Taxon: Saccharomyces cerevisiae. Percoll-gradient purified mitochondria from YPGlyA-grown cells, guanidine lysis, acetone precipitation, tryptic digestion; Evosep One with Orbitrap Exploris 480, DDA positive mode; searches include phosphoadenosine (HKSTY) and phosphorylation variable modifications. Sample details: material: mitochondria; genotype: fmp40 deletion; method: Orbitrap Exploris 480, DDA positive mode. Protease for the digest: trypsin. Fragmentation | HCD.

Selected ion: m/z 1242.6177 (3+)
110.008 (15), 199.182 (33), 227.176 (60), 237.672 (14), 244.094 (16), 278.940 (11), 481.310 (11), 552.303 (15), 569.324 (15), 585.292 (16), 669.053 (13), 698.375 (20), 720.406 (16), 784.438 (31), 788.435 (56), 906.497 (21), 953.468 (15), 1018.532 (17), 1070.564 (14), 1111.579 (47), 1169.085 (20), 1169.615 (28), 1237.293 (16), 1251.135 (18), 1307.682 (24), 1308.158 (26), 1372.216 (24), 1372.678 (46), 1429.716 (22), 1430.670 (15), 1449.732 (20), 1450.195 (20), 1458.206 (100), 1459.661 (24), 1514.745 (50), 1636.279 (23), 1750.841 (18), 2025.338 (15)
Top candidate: ILVENEIGDENYDWSHMLQIGRPLDGESVIQR
Conf.: probable, 90%
Error: +4.2 ppm
Intensity explained: 56%
Bonds covered: 12 of 31
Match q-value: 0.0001
From protein: Small ribosomal subunit protein mS23 (RSM25, P40496)
Residues: 121-152
Protein's organism: Saccharomyces cerevisiae
Precursor neutral mass: 3724.831 Da
Matched peaks:
1458.21 → y25 2+
227.18 → b2
788.44 → y7
1514.75 → y26 2+
1111.58 → y19 2+
199.18 → a2
784.44 → y14 2+
1636.28 → y28 2+
906.50 → y16 2+
1169.09 → y20 2+
698.38 → b6
1018.53 → y18 2+
244.09 → int(EN)
720.41 → y13 2+
569.32 → b5
552.30 → b5-NH3